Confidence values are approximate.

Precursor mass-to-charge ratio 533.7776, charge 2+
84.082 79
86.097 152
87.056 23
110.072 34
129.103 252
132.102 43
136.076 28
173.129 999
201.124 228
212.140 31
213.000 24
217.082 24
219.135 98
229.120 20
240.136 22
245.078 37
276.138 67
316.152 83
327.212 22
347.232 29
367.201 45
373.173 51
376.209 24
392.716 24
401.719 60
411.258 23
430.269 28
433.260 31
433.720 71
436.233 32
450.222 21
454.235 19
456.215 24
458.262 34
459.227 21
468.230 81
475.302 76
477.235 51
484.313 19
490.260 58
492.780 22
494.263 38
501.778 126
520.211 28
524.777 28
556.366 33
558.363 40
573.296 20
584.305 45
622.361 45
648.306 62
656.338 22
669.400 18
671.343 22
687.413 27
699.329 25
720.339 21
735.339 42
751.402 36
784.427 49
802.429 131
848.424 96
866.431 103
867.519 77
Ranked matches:
1) SLDEKM[Oxidation]KSL - 99%
Formula: C44H79N11O17S; Monoisotopic mass: 1065.5376 Da; Precursor mass error: +2.8 ppm; Matched intensity: 74%; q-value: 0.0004; Organism: Homo sapiens; Neutral mass: 1065.541 Da
Peak identities:
a2+	173.129
b2+	201.124
imm L/I	86.097
y7-CH4SO+	802.429
precursor-CH4SO++	501.778
y7+	866.431
y2+	219.135
b7+	848.424
b3+	316.152
b8++	468.230
imm K-NH3	84.082
y7++	433.720
internal-KM[Oxidation]	276.138
y7-CH4SO++	401.719
y8++	490.260
y4-NH3+	477.235
internal-DEK	373.173
b7-CH4SO+	784.427
y6-H2O++	367.201
y5+	622.361
y1+	132.102
y5-CH4SO+	558.363
y4+	494.263
internal-DE	245.078
y6+	751.402
y8-CH4SO++	458.262
y3+	347.232
internal-DEKM[Oxidation]	520.211
y4-CH4SO+	430.269
precursor-H2O++	524.777
y6++	376.209
internal-DE-CO	217.082
b8-H2O++	459.227
internal-LD	229.120
b5+	573.296

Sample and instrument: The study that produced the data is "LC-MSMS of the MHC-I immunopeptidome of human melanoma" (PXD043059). In terms of species, the sample is from Homo sapiens. Experimental condition: extract: MHC class I immunoprecipitated peptides. A protease was not used on the sample before the peptides were measured. Data acquired on orbitrap.